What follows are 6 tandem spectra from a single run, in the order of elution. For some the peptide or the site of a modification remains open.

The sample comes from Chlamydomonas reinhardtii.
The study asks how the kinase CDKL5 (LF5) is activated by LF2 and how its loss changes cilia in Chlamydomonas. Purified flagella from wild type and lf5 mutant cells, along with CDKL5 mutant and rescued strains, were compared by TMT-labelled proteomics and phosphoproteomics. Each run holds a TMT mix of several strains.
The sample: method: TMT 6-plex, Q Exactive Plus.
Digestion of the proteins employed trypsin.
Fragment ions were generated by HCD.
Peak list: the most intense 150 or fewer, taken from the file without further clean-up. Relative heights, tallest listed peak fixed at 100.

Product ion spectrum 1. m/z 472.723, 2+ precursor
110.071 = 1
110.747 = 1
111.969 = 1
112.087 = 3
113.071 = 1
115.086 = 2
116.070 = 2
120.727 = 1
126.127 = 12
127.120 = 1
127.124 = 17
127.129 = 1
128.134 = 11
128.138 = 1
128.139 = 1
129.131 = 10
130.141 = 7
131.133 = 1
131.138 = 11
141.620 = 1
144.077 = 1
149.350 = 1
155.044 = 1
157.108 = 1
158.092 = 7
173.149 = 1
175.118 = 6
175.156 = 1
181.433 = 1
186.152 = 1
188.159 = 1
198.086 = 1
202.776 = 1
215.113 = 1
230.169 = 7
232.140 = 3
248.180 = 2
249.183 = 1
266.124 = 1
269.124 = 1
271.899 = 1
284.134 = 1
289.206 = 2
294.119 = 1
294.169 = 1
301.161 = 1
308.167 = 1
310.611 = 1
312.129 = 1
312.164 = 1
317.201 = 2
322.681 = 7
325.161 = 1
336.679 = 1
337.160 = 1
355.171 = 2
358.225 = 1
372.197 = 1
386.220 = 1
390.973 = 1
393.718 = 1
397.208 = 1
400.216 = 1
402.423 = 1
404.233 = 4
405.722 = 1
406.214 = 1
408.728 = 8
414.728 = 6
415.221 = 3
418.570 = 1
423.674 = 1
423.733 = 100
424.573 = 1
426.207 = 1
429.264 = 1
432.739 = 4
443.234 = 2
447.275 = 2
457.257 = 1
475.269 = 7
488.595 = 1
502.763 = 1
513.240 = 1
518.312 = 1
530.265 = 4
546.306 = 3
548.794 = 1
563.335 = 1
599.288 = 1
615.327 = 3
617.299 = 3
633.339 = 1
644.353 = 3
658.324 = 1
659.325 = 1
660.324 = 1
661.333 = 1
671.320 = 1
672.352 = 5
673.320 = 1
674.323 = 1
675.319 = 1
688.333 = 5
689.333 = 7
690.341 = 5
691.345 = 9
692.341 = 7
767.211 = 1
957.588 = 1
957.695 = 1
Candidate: (tmt)-SSAAS(ph)GR
Conf.: strong, 90%
Modified residues: a TMT 6/10/11-plex tag on the N-terminus and phosphorylation on S5
Bond coverage: 6 of 6
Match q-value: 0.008
Assignments: 112.087 Imm-R-NH3, 126.127 reporter ion, 127.120 reporter ion, 127.124 reporter ion, 127.129 reporter ion, 128.134 reporter ion, 128.138 reporter ion, 128.139 reporter ion, 129.131 reporter ion, 130.141 reporter ion, 131.133 reporter ion, 131.138 reporter ion, 157.108 y1-H2O, 158.092 y1-NH3, 175.118 y1, 215.113 y2-NH3, 230.169 cleaved tag, 232.140 y2, 289.206 a1, 301.161 y3-H3PO4, 317.201 b1, 372.197 y4-H3PO4, 386.220 b2-H2O, 404.233 b2, 423.733 precursor-H3PO4++, 443.234 y5-H3PO4, 447.275 a3, 457.257 b3-H2O, 475.269 b3, 518.312 a4, 530.265 y6-H3PO4, 546.306 b4, 615.327 b5-H3PO4, 672.352 b6-H3PO4

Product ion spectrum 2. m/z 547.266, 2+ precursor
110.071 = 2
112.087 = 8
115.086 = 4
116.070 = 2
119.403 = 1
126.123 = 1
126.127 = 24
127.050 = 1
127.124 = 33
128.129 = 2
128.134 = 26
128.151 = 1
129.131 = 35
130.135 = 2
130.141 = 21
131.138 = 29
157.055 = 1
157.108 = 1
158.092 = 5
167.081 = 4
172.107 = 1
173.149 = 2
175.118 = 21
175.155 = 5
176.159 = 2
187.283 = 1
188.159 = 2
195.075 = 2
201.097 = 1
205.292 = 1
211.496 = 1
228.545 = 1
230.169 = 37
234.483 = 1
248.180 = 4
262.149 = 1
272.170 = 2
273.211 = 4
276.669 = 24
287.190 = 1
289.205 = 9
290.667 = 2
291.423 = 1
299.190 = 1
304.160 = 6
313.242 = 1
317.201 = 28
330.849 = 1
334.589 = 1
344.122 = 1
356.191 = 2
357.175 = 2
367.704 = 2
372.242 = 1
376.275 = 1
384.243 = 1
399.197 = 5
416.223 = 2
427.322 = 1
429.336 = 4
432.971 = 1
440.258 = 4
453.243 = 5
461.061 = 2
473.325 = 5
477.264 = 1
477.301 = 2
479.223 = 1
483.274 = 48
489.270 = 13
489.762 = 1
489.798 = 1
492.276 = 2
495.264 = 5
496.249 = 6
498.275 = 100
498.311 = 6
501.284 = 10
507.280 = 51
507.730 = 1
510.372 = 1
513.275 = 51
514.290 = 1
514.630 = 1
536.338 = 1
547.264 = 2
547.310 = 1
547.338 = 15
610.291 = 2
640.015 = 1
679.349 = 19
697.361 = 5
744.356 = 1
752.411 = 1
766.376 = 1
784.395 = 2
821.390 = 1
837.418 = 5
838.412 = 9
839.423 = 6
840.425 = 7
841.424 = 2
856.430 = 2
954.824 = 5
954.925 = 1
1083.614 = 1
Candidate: (tmt)-SPS(ph)PPGSR
Conf.: moderate, 80%
Assignments: 112.087 Imm-R-NH3, 126.123 reporter ion, 126.127 reporter ion, 127.124 reporter ion, 128.129 reporter ion, 128.134 reporter ion, 129.131 reporter ion, 130.135 reporter ion, 130.141 reporter ion, 131.138 reporter ion, 157.108 y1-H2O, 158.092 y1-NH3, 175.118 y1, 230.169 cleaved tag, 262.149 y2, 289.205 a1, 317.201 b1, 399.197 y4-NH3, 416.223 y4, 483.274 b3-H3PO4, 495.264 y5-H2O, 496.249 y5-NH3, 498.275 precursor-H3PO4++, 513.275 y5, 547.264 precursor++, 679.349 y7-H3PO4

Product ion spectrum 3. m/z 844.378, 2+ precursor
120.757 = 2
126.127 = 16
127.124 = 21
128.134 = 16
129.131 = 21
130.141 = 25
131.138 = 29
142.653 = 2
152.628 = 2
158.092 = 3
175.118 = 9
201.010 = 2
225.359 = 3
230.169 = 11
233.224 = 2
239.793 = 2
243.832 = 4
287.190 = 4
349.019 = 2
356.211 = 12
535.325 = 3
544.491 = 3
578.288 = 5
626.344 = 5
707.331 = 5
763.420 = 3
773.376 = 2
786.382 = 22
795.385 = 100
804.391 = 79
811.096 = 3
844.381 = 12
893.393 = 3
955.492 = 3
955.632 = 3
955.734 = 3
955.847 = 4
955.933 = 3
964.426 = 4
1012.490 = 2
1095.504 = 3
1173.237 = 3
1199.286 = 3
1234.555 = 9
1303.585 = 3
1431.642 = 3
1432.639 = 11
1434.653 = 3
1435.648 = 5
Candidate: (tmt)-GS(ph)GGGVAGEEASTSGR
Conf.: strong, 90%
Modified residues: a TMT 6/10/11-plex tag on the N-terminus and phosphorylation on S2
Bond coverage: 7 of 15
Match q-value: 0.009
Assignments: 126.127 reporter ion, 127.124 reporter ion, 128.134 reporter ion, 129.131 reporter ion, 130.141 reporter ion, 131.138 reporter ion, 158.092 y1-NH3, 175.118 y1, 230.169 cleaved tag, 287.190 b1, 356.211 b2-H3PO4, 578.288 y6, 626.344 b6-H3PO4, 707.331 y7, 795.385 precursor-H3PO4++, 844.381 precursor++, 893.393 y9, 964.426 y10, 1012.490 b10-H3PO4, 1234.555 y14, 1303.585 y15-H3PO4

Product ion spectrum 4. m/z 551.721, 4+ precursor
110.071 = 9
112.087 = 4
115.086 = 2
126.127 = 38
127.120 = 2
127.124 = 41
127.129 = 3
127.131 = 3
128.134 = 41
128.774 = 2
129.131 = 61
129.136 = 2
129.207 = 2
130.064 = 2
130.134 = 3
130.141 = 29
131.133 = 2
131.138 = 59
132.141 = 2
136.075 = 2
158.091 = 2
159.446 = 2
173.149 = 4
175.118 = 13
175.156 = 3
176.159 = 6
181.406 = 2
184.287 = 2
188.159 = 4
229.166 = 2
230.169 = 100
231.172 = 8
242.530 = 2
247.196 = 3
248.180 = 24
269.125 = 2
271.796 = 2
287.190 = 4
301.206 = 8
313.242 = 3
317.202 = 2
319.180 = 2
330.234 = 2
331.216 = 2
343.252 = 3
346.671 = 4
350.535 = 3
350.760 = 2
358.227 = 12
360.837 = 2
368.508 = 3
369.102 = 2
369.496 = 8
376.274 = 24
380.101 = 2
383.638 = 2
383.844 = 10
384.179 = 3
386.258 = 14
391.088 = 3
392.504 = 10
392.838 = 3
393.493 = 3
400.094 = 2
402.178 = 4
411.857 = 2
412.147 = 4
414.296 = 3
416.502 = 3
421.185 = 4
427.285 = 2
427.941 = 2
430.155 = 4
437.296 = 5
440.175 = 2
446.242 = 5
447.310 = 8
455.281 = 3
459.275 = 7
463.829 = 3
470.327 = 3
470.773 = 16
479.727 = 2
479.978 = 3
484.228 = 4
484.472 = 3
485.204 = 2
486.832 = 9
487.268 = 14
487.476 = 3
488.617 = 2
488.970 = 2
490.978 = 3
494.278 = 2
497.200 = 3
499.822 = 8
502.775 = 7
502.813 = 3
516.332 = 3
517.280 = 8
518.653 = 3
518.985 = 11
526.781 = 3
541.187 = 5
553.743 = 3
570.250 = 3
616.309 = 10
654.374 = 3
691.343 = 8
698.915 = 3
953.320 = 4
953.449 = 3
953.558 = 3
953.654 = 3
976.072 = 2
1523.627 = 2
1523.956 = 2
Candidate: no confident match

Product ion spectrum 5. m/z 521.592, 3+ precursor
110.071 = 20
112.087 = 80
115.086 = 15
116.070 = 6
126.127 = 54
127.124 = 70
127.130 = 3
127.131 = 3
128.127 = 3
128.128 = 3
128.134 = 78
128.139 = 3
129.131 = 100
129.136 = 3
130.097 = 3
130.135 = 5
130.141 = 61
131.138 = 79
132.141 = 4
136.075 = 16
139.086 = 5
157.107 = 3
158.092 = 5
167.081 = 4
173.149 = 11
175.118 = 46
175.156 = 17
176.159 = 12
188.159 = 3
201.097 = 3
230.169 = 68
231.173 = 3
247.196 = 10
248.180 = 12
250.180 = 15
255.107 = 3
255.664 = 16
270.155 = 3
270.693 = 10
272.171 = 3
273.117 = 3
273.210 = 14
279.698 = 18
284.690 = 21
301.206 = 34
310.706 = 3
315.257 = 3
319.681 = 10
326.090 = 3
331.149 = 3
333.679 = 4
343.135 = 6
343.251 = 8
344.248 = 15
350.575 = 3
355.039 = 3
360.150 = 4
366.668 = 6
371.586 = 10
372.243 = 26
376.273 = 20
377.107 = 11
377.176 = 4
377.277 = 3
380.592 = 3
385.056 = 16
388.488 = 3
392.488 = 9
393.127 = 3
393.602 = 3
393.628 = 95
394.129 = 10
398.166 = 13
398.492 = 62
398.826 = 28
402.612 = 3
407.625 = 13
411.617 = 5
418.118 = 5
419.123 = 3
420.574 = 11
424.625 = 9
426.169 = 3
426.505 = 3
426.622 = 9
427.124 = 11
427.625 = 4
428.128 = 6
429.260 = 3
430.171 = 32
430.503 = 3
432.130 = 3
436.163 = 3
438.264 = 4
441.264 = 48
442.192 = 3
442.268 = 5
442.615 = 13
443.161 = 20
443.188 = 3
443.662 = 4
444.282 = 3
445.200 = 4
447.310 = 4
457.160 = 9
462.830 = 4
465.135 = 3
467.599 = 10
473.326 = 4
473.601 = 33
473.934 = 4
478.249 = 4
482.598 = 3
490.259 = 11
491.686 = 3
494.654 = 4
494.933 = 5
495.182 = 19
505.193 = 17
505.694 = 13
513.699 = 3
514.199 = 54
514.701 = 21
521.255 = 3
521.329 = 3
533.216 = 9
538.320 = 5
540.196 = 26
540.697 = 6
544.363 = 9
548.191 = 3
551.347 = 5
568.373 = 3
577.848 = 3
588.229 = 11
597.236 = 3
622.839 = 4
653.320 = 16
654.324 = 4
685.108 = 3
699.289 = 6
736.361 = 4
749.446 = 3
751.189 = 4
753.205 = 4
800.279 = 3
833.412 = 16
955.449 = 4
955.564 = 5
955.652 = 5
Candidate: (tmt)-LRS(ph)PM(ox)YISDR
Conf.: moderate, 80%
Assignments: 112.087 Imm-R-NH3, 126.127 reporter ion, 127.124 reporter ion, 127.130 reporter ion, 127.131 reporter ion, 128.127 reporter ion, 128.128 reporter ion, 128.134 reporter ion, 128.139 reporter ion, 129.131 reporter ion, 129.136 reporter ion, 130.135 reporter ion, 130.141 reporter ion, 131.138 reporter ion, 132.141 reporter ion iso1, 136.075 Imm-Y, 157.107 y1-H2O, 158.092 y1-NH3, 175.118 y1, 230.169 cleaved tag, 231.173 cleaved tag iso1, 250.180 b2++, 273.117 y2-NH3, 284.690 b3-H3PO4++, 315.257 a1, 333.679 b3++, 343.251 b1, 360.150 y3-NH3, 377.176 y3, 490.259 y4, 568.373 b3-H3PO4, 653.320 y5, 654.324 y5 iso1, 736.361 y6-CH4SO, 833.412 y7-CH4SO

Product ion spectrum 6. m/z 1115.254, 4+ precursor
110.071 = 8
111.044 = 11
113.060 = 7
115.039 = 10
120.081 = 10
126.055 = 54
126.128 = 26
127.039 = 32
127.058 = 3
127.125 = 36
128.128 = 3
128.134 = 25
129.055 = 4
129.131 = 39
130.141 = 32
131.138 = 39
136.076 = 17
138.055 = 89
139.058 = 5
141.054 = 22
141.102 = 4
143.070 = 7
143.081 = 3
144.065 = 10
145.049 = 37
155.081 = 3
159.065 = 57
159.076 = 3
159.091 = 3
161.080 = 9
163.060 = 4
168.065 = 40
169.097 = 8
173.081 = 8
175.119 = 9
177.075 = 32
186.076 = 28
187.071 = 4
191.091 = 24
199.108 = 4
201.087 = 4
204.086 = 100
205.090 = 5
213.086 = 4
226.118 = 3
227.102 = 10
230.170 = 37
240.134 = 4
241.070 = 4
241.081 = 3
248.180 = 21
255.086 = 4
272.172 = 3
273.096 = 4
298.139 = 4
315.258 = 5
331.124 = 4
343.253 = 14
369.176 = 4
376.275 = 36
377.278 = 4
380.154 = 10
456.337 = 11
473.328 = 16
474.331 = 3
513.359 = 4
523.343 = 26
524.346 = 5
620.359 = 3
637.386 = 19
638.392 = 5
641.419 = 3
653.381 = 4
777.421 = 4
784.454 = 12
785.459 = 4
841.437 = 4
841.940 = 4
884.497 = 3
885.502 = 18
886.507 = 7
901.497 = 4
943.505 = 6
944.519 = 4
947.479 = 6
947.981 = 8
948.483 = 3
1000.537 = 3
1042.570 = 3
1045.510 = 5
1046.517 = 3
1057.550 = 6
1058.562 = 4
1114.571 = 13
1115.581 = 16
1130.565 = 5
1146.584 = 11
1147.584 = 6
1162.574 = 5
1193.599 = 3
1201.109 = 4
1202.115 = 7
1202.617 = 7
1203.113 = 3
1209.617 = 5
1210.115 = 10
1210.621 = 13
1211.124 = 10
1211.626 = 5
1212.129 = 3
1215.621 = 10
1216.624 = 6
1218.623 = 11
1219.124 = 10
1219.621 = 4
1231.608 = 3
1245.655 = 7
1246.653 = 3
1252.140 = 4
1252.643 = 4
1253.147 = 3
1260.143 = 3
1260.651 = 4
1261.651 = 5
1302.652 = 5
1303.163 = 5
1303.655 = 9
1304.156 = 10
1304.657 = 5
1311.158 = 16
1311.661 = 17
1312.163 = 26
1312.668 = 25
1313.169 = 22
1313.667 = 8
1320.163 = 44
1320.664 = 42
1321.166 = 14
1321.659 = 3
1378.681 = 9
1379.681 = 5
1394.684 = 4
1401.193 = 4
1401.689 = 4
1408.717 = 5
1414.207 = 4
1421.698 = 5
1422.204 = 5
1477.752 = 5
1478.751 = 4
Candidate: not identified